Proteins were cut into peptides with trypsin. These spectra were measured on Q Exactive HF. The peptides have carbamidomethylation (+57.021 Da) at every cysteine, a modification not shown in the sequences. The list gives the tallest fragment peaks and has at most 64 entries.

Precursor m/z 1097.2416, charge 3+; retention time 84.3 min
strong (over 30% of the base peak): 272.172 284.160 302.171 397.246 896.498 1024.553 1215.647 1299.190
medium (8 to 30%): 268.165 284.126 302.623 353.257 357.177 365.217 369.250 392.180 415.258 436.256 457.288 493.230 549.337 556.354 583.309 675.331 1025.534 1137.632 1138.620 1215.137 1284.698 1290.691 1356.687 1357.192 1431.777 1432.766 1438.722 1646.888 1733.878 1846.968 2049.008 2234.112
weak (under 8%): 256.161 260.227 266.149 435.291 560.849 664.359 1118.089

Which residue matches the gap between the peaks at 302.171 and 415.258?
That is a gap of 113.087, so it matches leucine or isoleucine (L/I) (residue mass 113.084).

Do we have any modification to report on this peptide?
No modification to report.

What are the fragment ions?
y2 (272.172), y4 (457.288), y5 (556.354), y8 (896.498), y9 (1024.553), y10 (1137.632), y11 (1284.698), y12 (1431.777), y14 (1646.888), y15 (1733.878), y16 (1846.968), y18 (2049.008), y22^2 (1215.137), y24^2 (1299.190), y25^2 (1356.687), b3 (302.171), b4 (415.258), y24-17^2 (1290.691), b3-18 (284.160), b4-18 (397.246), b6-18 (675.331), int. PAP (266.149), int. APV (268.165), int. DPA (284.126), int. PAPV (365.217), int. LYD (392.180), int. PAPVA (436.256), int. TLYD (493.230), int. PAPVAI (549.337), int. PVAISD (583.309), y22^2 M+1 (1215.647), y25^2 M+1 (1357.192)

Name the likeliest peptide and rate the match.
SLTLYDPAPVAISDLSSQFFLQPQDVGKPR
Estimated probability: 0.99

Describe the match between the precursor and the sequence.
We calculate m/z 1097.2416, so the error is 0.0 ppm.

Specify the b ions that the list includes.
b3 and b4.

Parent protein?
Glutathione S-transferase omega-like 2 (ASPBRDRAFT_59296, A0A1L9U5A7), residues 66 to 95.

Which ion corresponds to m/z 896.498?
m/z 896.498: y8, the last 8 residues (PQDVGKPR), charge 1+.